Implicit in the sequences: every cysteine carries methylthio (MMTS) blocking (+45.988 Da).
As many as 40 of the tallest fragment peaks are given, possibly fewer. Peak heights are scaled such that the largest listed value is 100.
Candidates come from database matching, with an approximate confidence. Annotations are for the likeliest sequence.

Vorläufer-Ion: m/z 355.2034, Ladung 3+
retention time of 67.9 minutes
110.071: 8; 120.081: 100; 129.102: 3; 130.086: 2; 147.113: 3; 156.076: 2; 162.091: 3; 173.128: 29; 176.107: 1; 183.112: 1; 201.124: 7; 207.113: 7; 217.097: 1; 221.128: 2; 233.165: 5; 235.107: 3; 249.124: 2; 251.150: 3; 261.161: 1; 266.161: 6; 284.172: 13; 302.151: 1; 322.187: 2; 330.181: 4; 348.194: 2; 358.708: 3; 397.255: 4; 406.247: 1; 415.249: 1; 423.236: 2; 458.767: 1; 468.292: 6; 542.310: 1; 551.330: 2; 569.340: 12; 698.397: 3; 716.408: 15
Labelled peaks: y1 +K 147.113, y2 +H 284.172, y3 +I 397.255, y4 +A 468.292, y5 +T 569.340, y6 +F 716.408, y6++ 358.708, y7++ +L 415.249, y8++ +S 458.767, b2 +FS 235.107, b3 +L 348.194, y1-H2O 129.102, y1-NH3 130.086, y2-H2O 266.161, y5-H2O 551.330, y6-H2O 698.397, y7-H2O++ 406.247, b2-H2O 217.097, b3-H2O 330.181, a2 207.113, internal-SL-CO 173.128, internal-SL-H2O 183.112, internal-SL 201.124, internal-FT-CO 221.128, internal-LF-CO 233.165, internal-FT 249.124, internal-IH 251.150, internal-LF 261.161, internal-AIH 322.187, internal-TAIH 423.236, Imm-H 110.071, Imm-F 120.081
Candidate sequences:
#1 FSLFTAIHK (very strong)
Mods: none; Molecular formula: C52H78N12O12; Calculated mass: 1062.5862 Da; Precursor mass error: +2.0 ppm; Bonds covered: 8 of 8; Protein's organism: Rattus norvegicus; Order not shown by the fragments: none

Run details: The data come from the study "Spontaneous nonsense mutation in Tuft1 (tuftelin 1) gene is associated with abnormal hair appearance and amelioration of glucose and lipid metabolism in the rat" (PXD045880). Sampled organism(s): Rattus norvegicus. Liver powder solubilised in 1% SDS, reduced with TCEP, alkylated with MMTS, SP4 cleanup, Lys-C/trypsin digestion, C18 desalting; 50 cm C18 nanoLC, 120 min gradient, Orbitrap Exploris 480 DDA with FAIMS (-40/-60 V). Sample conditions: strain: BXH6 recombinant inbred; material: liver; genotype: wild type. Digestion was done with trypsin. For these measurements the instrument was Orbitrap Exploris 480 and fragmentation was done by HCD.